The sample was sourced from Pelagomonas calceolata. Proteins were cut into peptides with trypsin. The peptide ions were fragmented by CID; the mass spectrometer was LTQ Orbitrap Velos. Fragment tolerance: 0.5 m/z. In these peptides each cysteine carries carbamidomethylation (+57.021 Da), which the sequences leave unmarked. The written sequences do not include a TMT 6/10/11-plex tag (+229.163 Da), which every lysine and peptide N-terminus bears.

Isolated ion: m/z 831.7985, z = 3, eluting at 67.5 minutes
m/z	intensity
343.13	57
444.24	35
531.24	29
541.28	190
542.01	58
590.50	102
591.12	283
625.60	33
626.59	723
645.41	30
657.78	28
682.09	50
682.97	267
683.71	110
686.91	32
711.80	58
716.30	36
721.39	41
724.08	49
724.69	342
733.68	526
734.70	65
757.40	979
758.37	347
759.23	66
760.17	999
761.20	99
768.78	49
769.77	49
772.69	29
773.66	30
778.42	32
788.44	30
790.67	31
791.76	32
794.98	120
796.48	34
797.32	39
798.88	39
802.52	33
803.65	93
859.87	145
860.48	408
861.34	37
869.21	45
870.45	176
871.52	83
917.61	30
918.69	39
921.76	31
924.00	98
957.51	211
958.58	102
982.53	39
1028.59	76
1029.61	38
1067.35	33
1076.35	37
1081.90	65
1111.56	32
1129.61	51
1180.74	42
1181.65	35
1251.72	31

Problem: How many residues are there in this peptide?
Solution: The peptide has 22 residues.

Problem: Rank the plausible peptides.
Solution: VLEDAPQVVALTASLPESTPAR
Estimated confidence: 0.99

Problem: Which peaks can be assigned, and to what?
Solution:
343.13 → y3 +PAR
444.24 → y4 +T
531.24 → y5 +S
870.45 → y8 +LPE
957.51 → y9 +S
1028.59 → y10 +A
1129.61 → y11 +T
982.53 → b7
541.28 → b8 2+ +V
1180.74 → b9 +V
591.12 → b9 2+
1251.72 → b10 +A
626.59 → b10 2+
682.97 → b11 2+ +L
733.68 → b12 2+ +T
917.61 → b16 2+
1111.56 → y11-H2O
724.69 → b12-H2O 2+
760.17 → b13-H2O 2+
803.65 → b14-H2O 2+
757.40 → y7 or b5
859.87 → b15-H2O 2+ or y17-H2O 2+
871.52 → y8 iso1
958.58 → y9 iso1
1029.61 → y10 iso1
1181.65 → b9 iso1

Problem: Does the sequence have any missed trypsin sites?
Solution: No.